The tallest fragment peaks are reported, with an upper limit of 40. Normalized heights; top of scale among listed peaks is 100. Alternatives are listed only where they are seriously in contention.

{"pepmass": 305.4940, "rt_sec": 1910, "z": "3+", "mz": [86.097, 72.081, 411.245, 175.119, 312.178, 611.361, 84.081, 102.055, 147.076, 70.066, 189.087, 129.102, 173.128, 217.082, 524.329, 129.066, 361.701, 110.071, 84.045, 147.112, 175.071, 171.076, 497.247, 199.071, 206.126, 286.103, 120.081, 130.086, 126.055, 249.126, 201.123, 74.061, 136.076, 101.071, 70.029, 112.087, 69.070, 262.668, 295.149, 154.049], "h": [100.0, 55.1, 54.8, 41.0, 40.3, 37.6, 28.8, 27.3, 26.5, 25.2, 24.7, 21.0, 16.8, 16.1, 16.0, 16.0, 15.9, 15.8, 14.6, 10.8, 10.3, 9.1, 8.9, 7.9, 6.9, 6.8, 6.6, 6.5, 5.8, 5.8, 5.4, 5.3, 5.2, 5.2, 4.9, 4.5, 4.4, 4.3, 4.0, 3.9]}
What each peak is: [(86.097, "imm. L/I"), (110.071, "imm. H"), (112.087, "imm. R-NH3"), (147.076, "a2"), (175.071, "b2"), (175.119, "y1"), (295.149, "y2-NH3"), (312.178, "y2"), (361.701, "y6-H2O++")]
Top candidate: SSSILDHR
Certainty: low, 55%
Runners-up: none in contention
Measured neutral mass: 913.460 Da

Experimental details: Sample origin: Homo sapiens. Sample details: strain: HSkMC; material: skeletal muscle cells; genotype: overexpression of Flag-tagged cFeimin; treatment: adenoviral infection; bait Flag-cFeimin; time: 48 h differentiation; extract: anti-Flag (DYKDDDK) agarose pull-down; fraction: gel region 75-150 kDa. The enzyme used for digestion was trypsin. Spectra were recorded on Orbitrap Fusion using HCD fragmentation.